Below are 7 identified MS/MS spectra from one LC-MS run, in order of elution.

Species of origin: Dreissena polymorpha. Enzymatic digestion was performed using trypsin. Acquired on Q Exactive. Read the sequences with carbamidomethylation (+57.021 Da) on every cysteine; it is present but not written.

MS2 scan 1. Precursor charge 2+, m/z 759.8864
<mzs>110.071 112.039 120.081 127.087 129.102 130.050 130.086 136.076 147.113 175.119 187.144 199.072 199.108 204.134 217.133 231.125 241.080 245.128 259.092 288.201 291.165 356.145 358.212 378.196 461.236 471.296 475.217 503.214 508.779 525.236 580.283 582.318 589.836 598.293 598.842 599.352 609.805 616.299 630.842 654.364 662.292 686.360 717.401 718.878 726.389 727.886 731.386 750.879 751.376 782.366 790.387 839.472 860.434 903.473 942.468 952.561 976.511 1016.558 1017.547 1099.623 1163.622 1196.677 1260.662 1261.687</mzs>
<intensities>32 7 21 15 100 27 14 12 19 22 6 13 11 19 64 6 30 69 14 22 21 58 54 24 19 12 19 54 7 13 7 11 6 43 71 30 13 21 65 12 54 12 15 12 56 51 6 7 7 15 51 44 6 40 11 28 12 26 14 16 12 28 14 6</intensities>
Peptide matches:
* (ac)-SEPFLIKHM(ox)SSGK (confidence 0.99)
Matched intensity: 82%; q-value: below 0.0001; Protein: Uncharacterized protein (DPMN_089093, A0A9D4KVR5); Organism: Dreissena polymorpha; Measured neutral mass: 1517.758 Da
Matched peaks: 110.07 imm(H); 120.08 imm(F); 129.10 y1-H2O; 130.05 b1; 130.09 y1-NH3; 147.11 y1; 204.13 y2; 217.13 internal-PF-CO; 241.08 b2-H2O; 245.13 internal-PF; 259.09 b2; 291.17 y3; 356.15 b3; 358.21 internal-PFL; 378.20 y4; 461.24 y5-CH4SO; 471.30 internal-PFLI; 475.22 a4; 503.21 b4; 508.78 y9++; 525.24 y5; 582.32 y10++; 598.29 b5-H2O; 598.84 y11-CH4SO++; 616.30 b5; 630.84 y11++; 662.29 y6; 686.36 y12-H2O++; 726.39 y7-CH4SO; 727.89 prec-CH4SO++; 750.88 prec-H2O++; 751.38 prec-NH3++; 790.39 y7; 839.47 b7-H2O; 903.47 y8; 952.56 y9-CH4SO; 1016.56 y9; 1099.62 y10-CH4SO; 1163.62 y10; 1196.68 y11-CH4SO

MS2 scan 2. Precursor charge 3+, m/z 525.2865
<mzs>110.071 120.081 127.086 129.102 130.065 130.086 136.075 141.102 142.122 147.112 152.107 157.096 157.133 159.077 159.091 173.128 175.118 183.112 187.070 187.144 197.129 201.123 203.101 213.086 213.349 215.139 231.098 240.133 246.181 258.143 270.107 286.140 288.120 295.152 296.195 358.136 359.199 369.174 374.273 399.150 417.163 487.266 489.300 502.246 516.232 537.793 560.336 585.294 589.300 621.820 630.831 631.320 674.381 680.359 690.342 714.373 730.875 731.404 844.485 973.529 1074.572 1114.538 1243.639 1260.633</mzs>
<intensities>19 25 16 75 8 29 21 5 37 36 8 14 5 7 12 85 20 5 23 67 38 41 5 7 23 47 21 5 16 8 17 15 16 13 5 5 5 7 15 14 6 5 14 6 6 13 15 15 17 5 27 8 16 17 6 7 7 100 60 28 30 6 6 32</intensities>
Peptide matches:
* ITVGETELGNADKVK (confidence 0.99)
Matched intensity: 76%; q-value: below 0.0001; Protein: Uncharacterized protein (DPMN_118122, A0A9D4JN80); Organism: Dreissena polymorpha; Measured neutral mass: 1572.838 Da
Matched peaks: 129.10 y1-H2O; 130.09 y1-NH3; 147.11 y1; 157.10 internal-VG; 159.08 internal-GE-CO; 173.13 internal-TV-CO; 183.11 internal-TV-H2O; 187.07 internal-GE; 187.14 a2; 197.13 b2-H2O; 201.12 internal-TV; 203.10 internal-ET-CO; 213.09 internal-ET-H2O; 215.14 b2; 231.10 internal-ET; 240.13 internal-TVG-H2O; 246.18 y2; 258.14 internal-TVG; 270.11 internal-GET-H2O; 286.14 internal-VGE; 288.12 internal-GET; 296.20 b3-H2O; 358.14 internal-GNAD; 374.27 y3; 417.16 internal-GETE; 487.27 y9++; 489.30 y4; 537.79 y10++; 560.34 y5; 621.82 y12-H2O++; 630.83 y12++; 674.38 y6; 680.36 y13++; 714.37 b14++; 730.88 y14++; 731.40 y7; 844.49 y8; 973.53 y9; 1074.57 y10; 1260.63 y12

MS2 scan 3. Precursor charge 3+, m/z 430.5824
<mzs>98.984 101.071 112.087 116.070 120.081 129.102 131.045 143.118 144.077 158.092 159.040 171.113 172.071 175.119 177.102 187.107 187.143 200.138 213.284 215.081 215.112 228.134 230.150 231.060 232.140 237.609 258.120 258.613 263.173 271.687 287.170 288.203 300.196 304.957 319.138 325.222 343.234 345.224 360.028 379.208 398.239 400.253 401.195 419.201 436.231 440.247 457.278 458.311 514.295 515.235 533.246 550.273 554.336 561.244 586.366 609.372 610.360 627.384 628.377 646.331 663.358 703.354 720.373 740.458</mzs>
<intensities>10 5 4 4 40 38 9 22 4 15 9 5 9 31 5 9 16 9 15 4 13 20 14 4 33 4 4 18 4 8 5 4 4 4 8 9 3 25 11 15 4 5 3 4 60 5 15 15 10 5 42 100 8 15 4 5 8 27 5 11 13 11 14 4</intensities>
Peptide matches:
* TKINIGINGFGR (confidence 0.98)
Matched intensity: 66%; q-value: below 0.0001; Protein: Glyceraldehyde-3-phosphate dehydrogenase (DPMN_123012, A0A9D4GTI0); Organism: Dreissena polymorpha; Measured neutral mass: 1288.725 Da
Matched peaks: 112.09 imm(R-NH3); 120.08 imm(F); 143.12 internal-IG-CO; 144.08 internal-NG-CO; 158.09 y1-NH3; 171.11 internal-IG; 172.07 internal-NG; 175.12 y1; 200.14 internal-IN-CO; 215.11 y2-NH3; 228.13 internal-IN; 230.15 b2; 232.14 y2; 319.14 internal-NGF; 325.22 b3-H2O; 343.23 b3; 379.21 y3; 398.24 internal-INIG; 419.20 y4-NH3; 436.23 y4; 440.25 b4-NH3; 457.28 b4; 533.25 y5-NH3; 550.27 y5; 609.37 b6-H2O; 610.36 b6-NH3; 627.38 b6; 646.33 y6-NH3; 663.36 y6; 703.35 y7-NH3; 720.37 y7

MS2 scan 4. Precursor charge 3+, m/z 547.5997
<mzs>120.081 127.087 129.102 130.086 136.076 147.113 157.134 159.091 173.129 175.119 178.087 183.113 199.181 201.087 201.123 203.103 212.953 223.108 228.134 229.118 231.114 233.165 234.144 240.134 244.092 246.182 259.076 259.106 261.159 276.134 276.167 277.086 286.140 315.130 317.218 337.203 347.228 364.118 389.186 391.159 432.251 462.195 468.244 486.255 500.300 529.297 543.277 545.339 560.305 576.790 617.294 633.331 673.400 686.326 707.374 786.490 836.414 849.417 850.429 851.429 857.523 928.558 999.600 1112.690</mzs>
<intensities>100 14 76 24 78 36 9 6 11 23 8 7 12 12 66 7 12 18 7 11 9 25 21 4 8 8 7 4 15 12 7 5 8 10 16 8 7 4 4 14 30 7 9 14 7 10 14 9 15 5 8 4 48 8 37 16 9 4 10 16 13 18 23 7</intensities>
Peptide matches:
* DIKEMSTEFQDAVK (confidence 0.99)
Matched intensity: 46%; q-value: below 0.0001; Measured neutral mass: 1639.777 Da
Matched peaks: 120.08 imm(F); 129.10 y1-H2O; 130.09 y1-NH3; 147.11 y1; 201.12 a2; 229.12 b2; 246.18 y2; 286.14 internal-DAV; 315.13 internal-QDA; 317.22 y3; 389.19 internal-KEM; 391.16 internal-FQD; 462.20 internal-FQDA; 468.24 b4-H2O; 486.26 b4; 543.28 y5-NH3; 560.31 y5; 617.29 b5; 686.33 b6-H2O; 707.37 y6; 836.41 y7
Likely also present: YSEM(ox)IAAALGALKER [z=3] - 175.12 y1; 545.34 y4; 673.40 y6; 857.52 y8; 928.56 y9; 999.60 y10

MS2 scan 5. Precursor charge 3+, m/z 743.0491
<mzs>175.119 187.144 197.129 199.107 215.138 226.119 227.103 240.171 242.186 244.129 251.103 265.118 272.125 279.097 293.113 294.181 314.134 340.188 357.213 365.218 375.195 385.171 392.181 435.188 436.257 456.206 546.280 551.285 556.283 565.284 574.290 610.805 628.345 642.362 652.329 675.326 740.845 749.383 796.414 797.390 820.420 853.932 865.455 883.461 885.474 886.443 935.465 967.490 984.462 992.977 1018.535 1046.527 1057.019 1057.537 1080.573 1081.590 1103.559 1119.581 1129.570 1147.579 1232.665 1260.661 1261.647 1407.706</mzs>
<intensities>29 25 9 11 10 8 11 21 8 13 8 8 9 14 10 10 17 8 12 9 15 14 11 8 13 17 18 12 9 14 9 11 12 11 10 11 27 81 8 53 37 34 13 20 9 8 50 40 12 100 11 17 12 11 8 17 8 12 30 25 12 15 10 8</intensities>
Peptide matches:
* AATLREPGSYTLFAPTDAAFK (confidence 0.99)
Matched intensity: 45%; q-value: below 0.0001; Measured neutral mass: 2226.125 Da
Matched peaks: 226.12 b3-H2O; 244.13 b3; 294.18 y2; 314.13 internal-PTD; 357.21 b4; 365.22 y3; 375.20 y7++; 385.17 internal-APTD; 436.26 y4; 456.21 internal-PTDAA; 551.29 y5; 565.28 b11-H2O++; 574.29 b11++; 642.36 b6; 652.33 y6; 749.38 y7; 820.42 y8; 865.46 b9-H2O; 883.46 b9; 967.49 y9; 1018.54 a10; 1046.53 b10; 1080.57 y10; 1119.58 a11; 1129.57 b11-H2O; 1147.58 b11; 1232.67 a12; 1260.66 b12

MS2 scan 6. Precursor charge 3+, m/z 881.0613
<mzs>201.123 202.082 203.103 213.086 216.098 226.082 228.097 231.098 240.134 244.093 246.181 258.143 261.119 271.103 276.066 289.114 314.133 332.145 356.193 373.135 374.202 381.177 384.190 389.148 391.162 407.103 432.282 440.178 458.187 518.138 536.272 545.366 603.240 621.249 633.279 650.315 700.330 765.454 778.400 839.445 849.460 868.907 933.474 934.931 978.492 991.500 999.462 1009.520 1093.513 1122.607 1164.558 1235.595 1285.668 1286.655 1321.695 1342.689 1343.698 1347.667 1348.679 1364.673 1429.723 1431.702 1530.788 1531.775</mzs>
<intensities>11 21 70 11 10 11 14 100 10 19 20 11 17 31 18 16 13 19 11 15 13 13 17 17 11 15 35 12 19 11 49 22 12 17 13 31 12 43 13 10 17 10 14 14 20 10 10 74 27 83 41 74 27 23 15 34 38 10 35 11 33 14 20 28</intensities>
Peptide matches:
* SGGSLNEEMCDIIAADEAKNPYEK (confidence 0.99)
Matched intensity: 32%; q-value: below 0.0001; Protein: EF-hand domain-containing protein (DPMN_034142, A0A9D4M6Z6); Organism: Dreissena polymorpha; Measured neutral mass: 2640.162 Da
Matched peaks: 202.08 b3; 258.14 y2-H2O; 261.12 a4; 271.10 b4-H2O; 289.11 b4; 373.14 internal-NEE; 384.19 b5-H2O; 389.15 internal-CDI; 407.10 internal-MCD; 536.27 y4; 633.28 y5-NH3; 650.32 y5; 778.40 y6; 849.46 y7; 868.91 y15++; 978.49 y8; 1093.51 y9; 1164.56 y10; 1235.60 y11; 1348.68 y12

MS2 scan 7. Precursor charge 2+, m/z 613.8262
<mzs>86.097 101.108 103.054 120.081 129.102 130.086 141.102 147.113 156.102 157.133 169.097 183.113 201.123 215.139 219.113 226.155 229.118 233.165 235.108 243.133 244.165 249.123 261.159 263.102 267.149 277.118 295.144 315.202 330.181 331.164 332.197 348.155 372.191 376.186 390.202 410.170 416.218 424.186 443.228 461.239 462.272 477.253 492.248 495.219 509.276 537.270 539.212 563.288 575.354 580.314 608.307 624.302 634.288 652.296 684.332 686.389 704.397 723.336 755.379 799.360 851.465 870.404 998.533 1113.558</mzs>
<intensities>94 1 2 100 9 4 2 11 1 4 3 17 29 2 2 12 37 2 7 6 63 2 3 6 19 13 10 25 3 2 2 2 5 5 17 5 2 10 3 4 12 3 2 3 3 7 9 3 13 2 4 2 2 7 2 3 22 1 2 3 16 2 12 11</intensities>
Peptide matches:
* IDFFELFAPK (confidence 0.99)
Matched intensity: 91%; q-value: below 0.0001; Protein: LIM zinc-binding domain-containing protein (DPMN_008445, A0A9D4MW54); Organism: Dreissena polymorpha; Measured neutral mass: 1225.638 Da
Matched peaks: 86.10 imm(L/I); 101.11 imm(K); 120.08 imm(F); 129.10 y1-H2O; 130.09 y1-NH3; 141.10 internal-AP-CO; 147.11 y1; 169.10 internal-AP; 201.12 a2; 215.14 internal-EL-CO; 219.11 internal-FA; 226.16 y2-H2O; 229.12 b2; 233.17 internal-LF-CO; 235.11 internal-DF-CO; 243.13 internal-EL; 244.17 y2; 249.12 internal-FE-CO; 261.16 internal-LF; 263.10 internal-DF; 267.15 internal-FF-CO; 277.12 internal-FE; 295.14 internal-FF; 315.20 y3; 332.20 internal-LFA; 372.19 internal-FEL-H2O; 376.19 b3; 390.20 internal-FEL; 410.17 internal-DFF; 424.19 internal-FFE; 461.24 internal-ELFA; 462.27 y4; 537.27 internal-FFEL; 539.21 internal-DFFE; 575.35 y5; 624.30 a5; 634.29 b5-H2O; 652.30 b5; 686.39 y6-H2O; 704.40 y6; 851.47 y7; 998.53 y8; 1113.56 y9